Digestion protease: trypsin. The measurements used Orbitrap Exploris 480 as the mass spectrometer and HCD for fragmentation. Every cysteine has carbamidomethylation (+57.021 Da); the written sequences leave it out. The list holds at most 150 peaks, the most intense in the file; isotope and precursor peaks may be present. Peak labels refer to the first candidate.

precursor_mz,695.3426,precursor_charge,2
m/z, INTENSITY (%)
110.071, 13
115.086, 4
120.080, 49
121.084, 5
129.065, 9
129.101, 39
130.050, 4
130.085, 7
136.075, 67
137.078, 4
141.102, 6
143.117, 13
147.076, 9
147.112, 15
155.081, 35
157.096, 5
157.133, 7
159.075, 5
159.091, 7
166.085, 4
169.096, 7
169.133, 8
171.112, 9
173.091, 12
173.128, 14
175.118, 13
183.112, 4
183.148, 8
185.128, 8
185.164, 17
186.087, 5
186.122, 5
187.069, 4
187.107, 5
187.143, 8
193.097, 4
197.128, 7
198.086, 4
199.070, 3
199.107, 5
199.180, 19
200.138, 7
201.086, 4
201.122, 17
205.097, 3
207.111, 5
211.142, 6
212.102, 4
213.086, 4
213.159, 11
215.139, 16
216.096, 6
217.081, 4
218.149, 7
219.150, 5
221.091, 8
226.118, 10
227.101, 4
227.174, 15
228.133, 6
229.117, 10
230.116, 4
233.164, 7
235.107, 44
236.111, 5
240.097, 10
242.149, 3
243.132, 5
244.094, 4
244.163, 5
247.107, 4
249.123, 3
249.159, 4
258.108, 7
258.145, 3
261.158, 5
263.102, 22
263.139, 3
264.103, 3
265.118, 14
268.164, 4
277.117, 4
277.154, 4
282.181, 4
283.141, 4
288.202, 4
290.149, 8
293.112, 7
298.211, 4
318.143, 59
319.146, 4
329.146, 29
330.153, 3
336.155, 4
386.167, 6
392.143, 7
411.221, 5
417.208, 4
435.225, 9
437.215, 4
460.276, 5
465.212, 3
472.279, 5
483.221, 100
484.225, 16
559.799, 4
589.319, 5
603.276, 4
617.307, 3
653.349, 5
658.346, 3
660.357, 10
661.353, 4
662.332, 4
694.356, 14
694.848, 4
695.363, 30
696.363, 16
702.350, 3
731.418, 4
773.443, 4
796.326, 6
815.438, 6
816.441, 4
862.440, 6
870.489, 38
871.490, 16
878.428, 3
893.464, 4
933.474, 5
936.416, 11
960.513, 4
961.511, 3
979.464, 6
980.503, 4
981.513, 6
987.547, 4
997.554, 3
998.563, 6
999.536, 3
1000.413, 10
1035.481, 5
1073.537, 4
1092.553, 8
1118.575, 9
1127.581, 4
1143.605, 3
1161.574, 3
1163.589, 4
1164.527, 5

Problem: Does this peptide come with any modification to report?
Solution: No modifications to list.

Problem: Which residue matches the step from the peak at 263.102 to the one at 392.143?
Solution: That is a gap of 129.041, so it matches glutamate (E) (residue mass 129.043).

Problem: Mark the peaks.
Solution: 120.08 -> immonium F; 121.08 -> immonium F isotope; 129.10 -> y1-H2O; 130.09 -> y1-NH3; 147.11 -> y1; 200.14 -> y2-H2O; 201.12 -> y2-NH3; 218.15 -> y2; 235.11 -> a2; 236.11 -> a2 isotope; 263.10 -> b2; 264.10 -> b2 isotope; 282.18 -> int PIA; 392.14 -> b3; 411.22 -> int PIAE; 460.28 -> y4; 589.32 -> y5; 653.35 -> int PIAELE; 660.36 -> y6; 773.44 -> y7; 870.49 -> y8; 871.49 -> y8 isotope; 981.51 -> y9-NH3; 998.56 -> y9; 1127.58 -> y10

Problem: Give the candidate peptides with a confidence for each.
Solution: DFEQPIAELEAK (prob. 0.90)